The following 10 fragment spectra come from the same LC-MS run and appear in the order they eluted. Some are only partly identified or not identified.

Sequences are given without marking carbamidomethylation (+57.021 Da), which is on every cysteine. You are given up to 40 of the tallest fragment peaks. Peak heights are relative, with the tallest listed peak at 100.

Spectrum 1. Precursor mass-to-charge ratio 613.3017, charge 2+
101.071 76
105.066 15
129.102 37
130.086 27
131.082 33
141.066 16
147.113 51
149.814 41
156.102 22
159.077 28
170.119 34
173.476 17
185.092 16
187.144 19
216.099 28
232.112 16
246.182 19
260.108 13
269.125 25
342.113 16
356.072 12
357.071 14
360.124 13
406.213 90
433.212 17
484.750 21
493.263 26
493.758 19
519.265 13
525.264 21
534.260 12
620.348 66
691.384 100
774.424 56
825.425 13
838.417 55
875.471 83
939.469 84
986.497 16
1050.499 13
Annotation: 101.071 imm. Q, 129.102 y1-H2O, 130.086 y1-NH3, 131.082 a2, 141.066 b2-H2O, 147.113 y1, 159.077 b2, 216.099 internal SQ, 232.112 internal CV-CO, 246.182 y2, 260.108 internal CV, 269.125 b3-H2O, 406.213 y3, 433.212 internal M(ox)AK(hib), 525.264 y8-H2O(2+), 534.260 internal TM(ox)AK(hib), 620.348 y4, 691.384 y5, 774.424 y6-CH4SO, 838.417 y6, 875.471 y7-CH4SO, 939.469 y7, 1050.499 y8-NH3
Putative IDs:
1. ASQTM(ox)AK(hib)CVK, probability 0.90
Protein match: NADH-ubiquinone oxidoreductase 75 kDa subunit, mitochondrial (Ndufs1, Q91VD9)
Residues: 703-712
Residues the ladder does not order: A1-S2

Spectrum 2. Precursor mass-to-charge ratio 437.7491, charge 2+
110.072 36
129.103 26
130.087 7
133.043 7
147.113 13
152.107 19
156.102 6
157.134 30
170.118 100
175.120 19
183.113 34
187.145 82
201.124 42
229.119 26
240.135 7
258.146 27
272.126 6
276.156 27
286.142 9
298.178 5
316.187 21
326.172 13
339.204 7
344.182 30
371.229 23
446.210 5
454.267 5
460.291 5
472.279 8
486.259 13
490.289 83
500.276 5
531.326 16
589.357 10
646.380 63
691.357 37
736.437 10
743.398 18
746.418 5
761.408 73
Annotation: 129.103 y1-H2O, 130.087 y1-NH3, 147.113 y1, 201.124 a2, 229.119 b2, 258.146 a3, 272.126 internal DGV, 276.156 y2, 286.142 b3, 316.187 internal K(hib)E-CO, 326.172 internal K(hib)E-H2O, 344.182 internal K(hib)E, 371.229 internal GVK(hib), 472.279 y3-H2O, 486.259 internal DGVK(hib), 490.289 y3, 500.276 internal GVK(hib)E, 589.357 y4, 646.380 y5, 743.398 y6-H2O, 761.408 y6
Putative IDs:
1. LDGVK(hib)EK, probability 0.90
Protein match: Albumin (Alb, P07724)
Residues: 206-212
Residues the ladder does not order: none

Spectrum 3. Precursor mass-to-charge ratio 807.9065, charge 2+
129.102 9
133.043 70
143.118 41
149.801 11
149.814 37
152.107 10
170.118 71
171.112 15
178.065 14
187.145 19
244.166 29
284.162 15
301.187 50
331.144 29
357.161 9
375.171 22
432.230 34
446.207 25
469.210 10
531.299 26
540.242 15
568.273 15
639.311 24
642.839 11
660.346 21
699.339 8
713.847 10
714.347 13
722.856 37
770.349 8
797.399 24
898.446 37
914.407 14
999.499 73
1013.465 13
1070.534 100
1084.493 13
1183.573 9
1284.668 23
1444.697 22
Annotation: 129.102 y1-H2O, 133.043 imm. C(cam), 143.118 a2, 171.112 b2, 244.166 y2, 284.162 y3-NH3, 301.187 y3, 331.144 b3, 375.171 internal CK(hib), 432.230 y4, 446.207 internal CK(hib)A, 531.299 y5, 642.839 y11(2+), 660.346 y6, 699.339 b6-H2O, 713.847 y12-H2O(2+), 714.347 y12-NH3(2+), 722.856 y12(2+), 797.399 y7, 898.446 y8, 999.499 y9, 1070.534 y10, 1084.493 b9, 1183.573 b10, 1284.668 y11, 1444.697 y12
Putative IDs:
1. AVCK(hib)ATTHEVMGPK, probability 0.90
Protein match: Clathrin coat assembly protein AP180 (Snap91, Q61548)
Residues: 25-38
Residues the ladder does not order: A1-V2, P13-K14

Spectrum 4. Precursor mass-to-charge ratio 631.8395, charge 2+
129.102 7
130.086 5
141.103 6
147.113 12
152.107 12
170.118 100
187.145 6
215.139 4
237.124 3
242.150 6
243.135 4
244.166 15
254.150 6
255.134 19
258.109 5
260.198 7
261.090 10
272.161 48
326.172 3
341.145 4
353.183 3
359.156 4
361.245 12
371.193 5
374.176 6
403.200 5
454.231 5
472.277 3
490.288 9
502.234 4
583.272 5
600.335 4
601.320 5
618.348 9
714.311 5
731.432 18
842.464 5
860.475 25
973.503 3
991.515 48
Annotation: 129.102 y1-H2O, 130.086 y1-NH3, 147.113 y1, 187.145 internal TI-CO, 215.139 internal TI, 242.150 internal LQ, 243.135 internal EL, 244.166 a2, 254.150 b2-H2O, 255.134 b2-NH3, 258.109 internal QE, 260.198 y2, 261.090 internal ME, 272.161 b2, 341.145 internal QET-H2O, 353.183 internal ELQ-H2O, 359.156 internal QET, 361.245 y3, 371.193 internal ELQ, 374.176 internal MEL, 403.200 b3, 472.277 y4-H2O, 490.288 y4, 502.234 internal MELQ, 600.335 y5-H2O, 601.320 y5-NH3, 618.348 y5, 731.432 y6, 842.464 y7-H2O, 860.475 y7, 973.503 y8-H2O, 991.515 y8
Putative IDs:
1. GK(hib)MELQETIK, probability 0.90
Protein match: NADH dehydrogenase [ubiquinone] 1 alpha subcomplex subunit 6 (Ndufa6, Q9CQZ5)
Residues: 89-98
Residues the ladder does not order: G1-K2

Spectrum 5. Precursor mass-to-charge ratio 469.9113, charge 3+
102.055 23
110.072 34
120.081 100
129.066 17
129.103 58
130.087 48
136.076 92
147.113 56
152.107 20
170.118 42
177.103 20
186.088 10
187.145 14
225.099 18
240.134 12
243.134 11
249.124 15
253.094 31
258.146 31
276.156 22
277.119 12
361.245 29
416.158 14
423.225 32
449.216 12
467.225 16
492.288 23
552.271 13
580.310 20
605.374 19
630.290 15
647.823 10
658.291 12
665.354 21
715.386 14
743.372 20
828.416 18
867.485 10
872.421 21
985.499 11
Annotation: 102.055 imm. E, 110.072 imm. H, 120.081 imm. F, 129.103 y1-H2O, 130.087 y1-NH3, 136.076 imm. Y, 147.113 y1, 225.099 internal DH-CO, 243.134 internal LE, 249.124 internal EF-CO, 253.094 internal DH, 258.146 y2-H2O, 276.156 y2, 277.119 internal EF, 416.158 internal DHY, 423.225 y3, 467.225 internal K(hib)DH, 552.271 y4, 580.310 b4, 630.290 internal K(hib)DHY, 647.823 y9(2+), 665.354 y5, 743.372 b5, 828.416 y6, 985.499 b7
Putative IDs:
1. LK(hib)DHYLEFEK, probability 0.85
Protein match: PH and SEC7 domain-containing protein 3 (Psd3, Q2PFD7)
Residues: 958-967
Residues the ladder does not order: K2-H4

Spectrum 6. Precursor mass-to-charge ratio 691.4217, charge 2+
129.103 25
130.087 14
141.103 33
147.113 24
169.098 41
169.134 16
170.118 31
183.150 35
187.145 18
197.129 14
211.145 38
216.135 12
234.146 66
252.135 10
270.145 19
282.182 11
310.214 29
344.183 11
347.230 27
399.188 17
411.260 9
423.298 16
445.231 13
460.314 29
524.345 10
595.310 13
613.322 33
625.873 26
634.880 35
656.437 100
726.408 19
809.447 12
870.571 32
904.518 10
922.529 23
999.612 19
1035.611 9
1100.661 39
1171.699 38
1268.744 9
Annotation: 129.103 y1-H2O, 130.087 y1-NH3, 141.103 internal PA-CO, 147.113 y1, 169.098 internal PA, 169.134 internal PV-CO, 183.150 a2, 197.129 internal PV, 211.145 b2, 216.135 y2-H2O, 234.146 y2, 252.135 internal PAT-H2O, 270.145 internal PAT, 282.182 b3, 310.214 internal PVL, 344.183 internal EK(hib), 347.230 y3, 399.188 internal PATE, 411.260 internal K(hib)PV, 423.298 internal PVLL, 445.231 internal TEK(hib), 460.314 y4, 524.345 internal K(hib)PVL, 613.322 internal PATEK(hib), 625.873 y11-H2O(2+), 634.880 y11(2+), 656.437 y6, 726.408 b6, 870.571 y7, 904.518 b8-H2O, 922.529 b8, 999.612 y8, 1035.611 b9, 1100.661 y9, 1171.699 y10, 1268.744 y11
Putative IDs:
1. LPATEK(hib)PVLLSK, probability 0.90
Protein match: Hypoxia up-regulated protein 1 (Hyou1, Q9JKR6)
Residues: 878-889
Residues the ladder does not order: P7-V8

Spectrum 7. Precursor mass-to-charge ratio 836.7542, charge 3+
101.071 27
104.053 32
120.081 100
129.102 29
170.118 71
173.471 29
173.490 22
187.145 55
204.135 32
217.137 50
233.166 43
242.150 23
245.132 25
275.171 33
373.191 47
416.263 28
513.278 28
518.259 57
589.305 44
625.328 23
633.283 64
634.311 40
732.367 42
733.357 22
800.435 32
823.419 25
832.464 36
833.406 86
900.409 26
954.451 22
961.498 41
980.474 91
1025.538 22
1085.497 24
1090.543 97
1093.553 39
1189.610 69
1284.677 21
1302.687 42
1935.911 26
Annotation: 101.071 imm. Q, 104.053 imm. M, 120.081 imm. F, 129.102 y1-H2O, 204.135 y2, 217.137 internal ML-CO, 233.166 a2, 245.132 internal ML, 275.171 y3, 513.278 b8(2+), 518.259 y5, 633.283 y6, 634.311 b11-NH3(2+), 733.357 y14-H2O(2+), 800.435 b6, 833.406 y8, 980.474 y9, 1025.538 b8, 1093.553 y10, 1284.677 b11
Putative IDs:
1. LFK(hib)THSPQTSAMLFTVDNEAGK, probability 0.40

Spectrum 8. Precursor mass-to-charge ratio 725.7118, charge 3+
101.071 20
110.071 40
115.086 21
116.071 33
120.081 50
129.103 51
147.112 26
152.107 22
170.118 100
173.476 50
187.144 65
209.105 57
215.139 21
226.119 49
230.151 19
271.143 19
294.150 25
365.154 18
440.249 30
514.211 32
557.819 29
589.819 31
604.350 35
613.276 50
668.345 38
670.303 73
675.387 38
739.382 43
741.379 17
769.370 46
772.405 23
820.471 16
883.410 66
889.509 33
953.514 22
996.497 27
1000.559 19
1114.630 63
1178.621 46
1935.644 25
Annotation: 101.071 imm. Q, 110.071 imm. H, 120.081 imm. F, 129.103 y1-H2O, 147.112 y1, 209.105 b2, 226.119 internal PQ, 230.151 y2-CH4SO, 271.143 internal GVN, 294.150 y2, 365.154 b4-H2O, 440.249 internal PQK(hib), 514.211 b5, 557.819 y10-CH4SO(2+), 589.819 y10(2+), 604.350 y6-CH4SO, 613.276 b6, 668.345 y6, 670.303 b7, 675.387 y7-CH4SO, 739.382 y7, 741.379 a8, 769.370 b8, 883.410 b9, 953.514 y8, 996.497 b10, 1114.630 y10-CH4SO, 1178.621 y10
Putative IDs:
1. AHSSMVGVNLPQK(hib)AGGFLM(ox)K with an M+1 precursor, probability 0.90
Protein match: Phosphoglycerate kinase 1 (Pgk1, P09411)
Residues: 172-191
Residues the ladder does not order: A1-H2, S3-M5, P11-Q12, G15-L18

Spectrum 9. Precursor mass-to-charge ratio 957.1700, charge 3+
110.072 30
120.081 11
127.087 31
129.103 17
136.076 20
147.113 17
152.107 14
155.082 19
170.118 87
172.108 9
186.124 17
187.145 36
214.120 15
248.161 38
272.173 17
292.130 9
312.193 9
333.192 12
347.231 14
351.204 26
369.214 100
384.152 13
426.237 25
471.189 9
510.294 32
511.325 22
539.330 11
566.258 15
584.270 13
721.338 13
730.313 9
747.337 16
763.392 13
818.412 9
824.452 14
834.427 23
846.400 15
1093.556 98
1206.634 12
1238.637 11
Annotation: 110.072 imm. H, 120.081 imm. F, 127.087 a2, 129.103 y1-H2O, 136.076 imm. Y, 147.113 y1, 155.082 b2, 214.120 internal GGV, 248.161 y2, 292.130 internal GFS, 312.193 y5(2+), 347.231 y3, 351.204 b3-H2O, 369.214 b3, 384.152 internal PGDN, 426.237 b4, 510.294 y4, 584.270 internal PGDNSI, 824.452 y7, 1093.556 y10, 1206.634 y11
Putative IDs:
1. GPK(hib)GLGFSIAGGVGNQHIPGDNSIYVTK, probability 0.40

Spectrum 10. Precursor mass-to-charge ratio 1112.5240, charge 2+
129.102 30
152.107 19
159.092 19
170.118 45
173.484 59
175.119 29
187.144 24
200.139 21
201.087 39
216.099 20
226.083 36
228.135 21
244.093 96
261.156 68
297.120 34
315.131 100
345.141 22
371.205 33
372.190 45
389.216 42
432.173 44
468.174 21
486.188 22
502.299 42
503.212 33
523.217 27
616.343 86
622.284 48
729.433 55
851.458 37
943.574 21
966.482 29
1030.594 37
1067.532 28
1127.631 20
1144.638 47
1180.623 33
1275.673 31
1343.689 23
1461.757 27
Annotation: 129.102 y1-H2O, 159.092 imm. W, 200.139 internal LN-CO, 201.087 internal EA, 216.099 internal TN, 226.083 internal NE-H2O, 228.135 internal LN, 244.093 internal NE, 261.156 y2, 297.120 internal NEA-H2O, 315.131 internal NEA, 345.141 internal TNE, 371.205 y3-H2O, 372.190 y3-NH3, 389.216 y3, 432.173 b4, 486.188 b5-NH3, 502.299 y4, 503.212 b5, 616.343 y5, 729.433 y6, 1030.594 y8, 1144.638 y9, 1275.673 y10, 1461.757 y11
Putative IDs:
1. STNEAMEWMNSK(hib)LNLQNK, probability 0.90
Protein match: Heat shock 70 kDa protein 4 (Hspa4, Q61316)
Residues: 738-755
Residues the ladder does not order: S1-E4, M6-E7, S11-K12, N17-K18

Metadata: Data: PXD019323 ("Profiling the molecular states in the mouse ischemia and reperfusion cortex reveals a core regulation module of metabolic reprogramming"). Sample source (organism): Mus musculus. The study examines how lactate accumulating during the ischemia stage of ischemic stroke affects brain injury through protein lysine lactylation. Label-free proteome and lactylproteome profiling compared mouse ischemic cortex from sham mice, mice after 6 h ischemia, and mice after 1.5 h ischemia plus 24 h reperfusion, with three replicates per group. enzyme=trypsin. The instrument in this experiment was Q Exactive Plus; ions were fragmented by HCD.